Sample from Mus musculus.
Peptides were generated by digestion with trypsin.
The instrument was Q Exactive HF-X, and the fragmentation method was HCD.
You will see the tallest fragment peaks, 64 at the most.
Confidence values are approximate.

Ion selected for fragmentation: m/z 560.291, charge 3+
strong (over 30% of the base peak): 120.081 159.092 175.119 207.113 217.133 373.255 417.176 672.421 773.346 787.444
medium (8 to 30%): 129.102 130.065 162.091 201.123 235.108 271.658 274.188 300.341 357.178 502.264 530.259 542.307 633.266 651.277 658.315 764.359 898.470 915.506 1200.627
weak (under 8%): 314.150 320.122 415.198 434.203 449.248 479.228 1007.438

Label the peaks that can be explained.
175.119: y1 +R
274.188: y2 +V
373.255: y3 +V
672.421: y5 +IW
787.444: y6 +D
915.506: y7 +Q
1200.627: y10 +GDI
235.108: b2 +FS
479.228: b4 +PF
651.277: b6 +GD
764.359: b7 +I
1007.438: b9 +QD
542.307: y4-NH3
271.658: y4-NH3++
898.470: y7-NH3
449.248: y7-H2O++
314.150: b3-H2O
633.266: b6-H2O
207.113: a2
320.122: internal FGD
357.178: internal DIQ
415.198: internal DIW
417.176: internal PFGD
530.259: internal PFGDI
658.315: internal PFGDIQ
120.081: imm. F
159.092: imm. W

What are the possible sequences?
FSPFGDIQDIWVVR
Confidence: 99%

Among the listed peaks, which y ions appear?
y1, y2, y3, y5, y6, y7 and y10.